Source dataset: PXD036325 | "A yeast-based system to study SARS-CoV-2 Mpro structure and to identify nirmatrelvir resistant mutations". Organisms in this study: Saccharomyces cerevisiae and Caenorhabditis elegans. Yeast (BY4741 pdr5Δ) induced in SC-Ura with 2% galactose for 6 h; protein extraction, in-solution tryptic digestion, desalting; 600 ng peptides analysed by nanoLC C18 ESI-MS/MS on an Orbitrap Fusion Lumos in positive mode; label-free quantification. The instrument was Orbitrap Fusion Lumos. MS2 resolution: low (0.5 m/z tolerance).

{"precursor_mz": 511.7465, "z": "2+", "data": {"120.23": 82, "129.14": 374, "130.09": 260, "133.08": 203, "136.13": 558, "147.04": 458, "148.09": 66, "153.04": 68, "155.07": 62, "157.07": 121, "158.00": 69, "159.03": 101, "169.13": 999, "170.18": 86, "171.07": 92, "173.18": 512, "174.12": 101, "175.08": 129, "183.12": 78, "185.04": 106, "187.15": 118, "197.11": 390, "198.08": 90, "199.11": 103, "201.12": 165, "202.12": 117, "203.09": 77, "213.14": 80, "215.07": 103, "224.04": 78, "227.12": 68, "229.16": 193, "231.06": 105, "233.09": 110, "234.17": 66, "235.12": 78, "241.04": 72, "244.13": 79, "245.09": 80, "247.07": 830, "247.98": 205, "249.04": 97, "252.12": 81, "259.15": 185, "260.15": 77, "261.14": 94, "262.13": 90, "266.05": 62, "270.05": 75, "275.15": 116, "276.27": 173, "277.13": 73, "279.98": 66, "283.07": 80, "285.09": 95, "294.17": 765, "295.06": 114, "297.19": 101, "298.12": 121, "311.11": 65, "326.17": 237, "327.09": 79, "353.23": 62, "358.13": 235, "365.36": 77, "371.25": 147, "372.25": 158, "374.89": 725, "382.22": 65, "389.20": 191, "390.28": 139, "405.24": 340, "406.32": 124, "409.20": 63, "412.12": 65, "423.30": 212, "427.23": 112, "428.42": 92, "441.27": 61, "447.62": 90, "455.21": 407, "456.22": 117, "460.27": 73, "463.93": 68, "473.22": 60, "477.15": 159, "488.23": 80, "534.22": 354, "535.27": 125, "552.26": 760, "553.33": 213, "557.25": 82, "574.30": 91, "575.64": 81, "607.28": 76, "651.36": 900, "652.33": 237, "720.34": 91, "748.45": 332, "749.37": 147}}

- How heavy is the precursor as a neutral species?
  Neutral mass: 1021.478 Da; formula: (m/z − 1.00728) × 2.

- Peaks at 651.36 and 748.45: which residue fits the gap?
  With a residue mass of 97.05, proline (P) matches the gap of 97.09.

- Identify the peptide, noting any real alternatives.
  [-17.0265]-QYPVEEFK
P(correct): 99%

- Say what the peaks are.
  y5 651.36; a2 247.07; y2 294.17; y4 552.26; y6²⁺ 374.89; imm Y 136.13; y1 147.04; y1-H2O 129.14; y6 748.45; y5+i 652.33; y5²⁺ 326.17; y4+i 553.33; y3 423.30; b3 372.25; y6+i 749.37; b2 275.15; imm F 120.23

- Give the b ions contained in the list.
  b2 and b3.

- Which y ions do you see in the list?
  y1, y2, y3, y4, y5 and y6.

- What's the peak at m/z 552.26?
  For m/z 552.26, the assignment is y4: the last 4 residues (EEFK), charge 1+.